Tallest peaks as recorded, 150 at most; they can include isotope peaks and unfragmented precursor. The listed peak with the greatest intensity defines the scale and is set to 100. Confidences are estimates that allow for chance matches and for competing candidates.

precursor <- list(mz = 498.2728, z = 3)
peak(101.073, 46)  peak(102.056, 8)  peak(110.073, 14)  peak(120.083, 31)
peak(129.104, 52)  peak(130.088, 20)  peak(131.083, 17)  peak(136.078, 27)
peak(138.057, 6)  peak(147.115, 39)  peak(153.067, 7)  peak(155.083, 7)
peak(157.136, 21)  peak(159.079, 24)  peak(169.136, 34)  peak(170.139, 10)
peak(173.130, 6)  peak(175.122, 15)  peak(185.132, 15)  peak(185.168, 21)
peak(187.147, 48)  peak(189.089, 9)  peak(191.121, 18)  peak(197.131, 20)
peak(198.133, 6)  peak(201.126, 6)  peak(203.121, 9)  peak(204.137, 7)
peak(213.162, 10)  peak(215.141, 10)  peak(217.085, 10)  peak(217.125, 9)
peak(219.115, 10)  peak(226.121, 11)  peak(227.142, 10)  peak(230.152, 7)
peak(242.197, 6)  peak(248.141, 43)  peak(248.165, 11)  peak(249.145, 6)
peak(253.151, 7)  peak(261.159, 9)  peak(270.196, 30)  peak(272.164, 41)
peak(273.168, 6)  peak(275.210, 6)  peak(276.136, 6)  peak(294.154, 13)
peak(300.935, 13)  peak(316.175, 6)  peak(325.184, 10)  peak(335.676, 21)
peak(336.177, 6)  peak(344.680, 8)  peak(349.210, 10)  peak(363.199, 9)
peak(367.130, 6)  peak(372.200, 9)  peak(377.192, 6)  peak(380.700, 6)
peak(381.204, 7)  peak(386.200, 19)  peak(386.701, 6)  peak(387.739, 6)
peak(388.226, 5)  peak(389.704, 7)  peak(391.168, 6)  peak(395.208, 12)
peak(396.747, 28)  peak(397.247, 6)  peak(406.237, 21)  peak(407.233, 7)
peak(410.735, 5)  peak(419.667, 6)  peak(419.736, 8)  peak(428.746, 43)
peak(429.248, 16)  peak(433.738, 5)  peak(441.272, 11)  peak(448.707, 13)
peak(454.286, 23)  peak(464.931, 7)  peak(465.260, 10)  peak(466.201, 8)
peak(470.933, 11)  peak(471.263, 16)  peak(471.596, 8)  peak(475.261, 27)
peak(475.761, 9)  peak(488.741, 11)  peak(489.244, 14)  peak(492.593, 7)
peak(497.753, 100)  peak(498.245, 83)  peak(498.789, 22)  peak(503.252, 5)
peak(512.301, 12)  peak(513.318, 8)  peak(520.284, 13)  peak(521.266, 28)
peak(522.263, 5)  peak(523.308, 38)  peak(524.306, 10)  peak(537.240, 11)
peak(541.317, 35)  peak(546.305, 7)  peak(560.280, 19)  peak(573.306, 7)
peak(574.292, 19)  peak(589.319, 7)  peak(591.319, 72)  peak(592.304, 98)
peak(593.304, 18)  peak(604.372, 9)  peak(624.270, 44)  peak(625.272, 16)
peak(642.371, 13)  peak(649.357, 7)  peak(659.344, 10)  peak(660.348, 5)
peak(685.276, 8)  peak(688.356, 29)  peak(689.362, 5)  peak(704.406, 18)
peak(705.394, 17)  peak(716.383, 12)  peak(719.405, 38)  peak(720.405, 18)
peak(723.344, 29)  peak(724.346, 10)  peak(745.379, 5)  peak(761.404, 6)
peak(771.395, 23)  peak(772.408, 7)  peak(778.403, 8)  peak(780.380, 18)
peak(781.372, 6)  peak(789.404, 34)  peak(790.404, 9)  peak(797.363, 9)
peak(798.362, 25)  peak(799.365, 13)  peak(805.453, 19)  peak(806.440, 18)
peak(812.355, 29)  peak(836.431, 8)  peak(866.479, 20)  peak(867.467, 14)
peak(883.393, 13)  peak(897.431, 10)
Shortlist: {"RIPSSM(ox)TIANGTTK": 0.99}
Modified residues: oxidation on M6; Elemental formula: C61H109N19O22S; Error: +16.8 ppm; Bond coverage: 11 of 13; Protein: asparagine synthase (glutamine-hydrolyzing) (asnB, A0A1D2LRT6); Residues: 511-524; Measured neutral mass: 1491.797 Da
Peak assignments:
129.104 y1-H2O
130.088 y1-NH3
147.115 y1
175.122 b3-H2O++
230.152 y2-H2O
248.165 y2
270.196 b2
335.676 b6-H2O++
336.177 b6-H2O++ M+1
344.680 b6++
349.210 y3
386.200 b7-H2O++
386.701 b7-H2O++ M+1
388.226 y4-H2O
395.208 b7++
406.237 y4
454.286 b4
492.593 p-NH3+++
503.252 y5-NH3
513.318 a5
520.284 y5
523.308 b5-H2O
524.306 b5-H2O M+1
541.317 b5
573.306 y6-H2O
574.292 y6-NH3
591.319 y6
688.356 b6
689.362 b6 M+1
704.406 y7
761.404 a7
771.395 b7-H2O
789.404 b7
790.404 b7 M+1
805.453 y8
Further peaks fit a co-eluting peptide: SALVSAGDM(ox)K (2+, m/z 497.75): b2 159.079, b3 272.164, y2 294.154, y4 466.201, y5 537.240, y7 723.344, y8 836.431

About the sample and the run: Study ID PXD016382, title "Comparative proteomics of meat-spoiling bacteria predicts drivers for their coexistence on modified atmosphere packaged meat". Cleavage enzyme: trypsin. These are HCD spectra acquired on Q Exactive HF-X.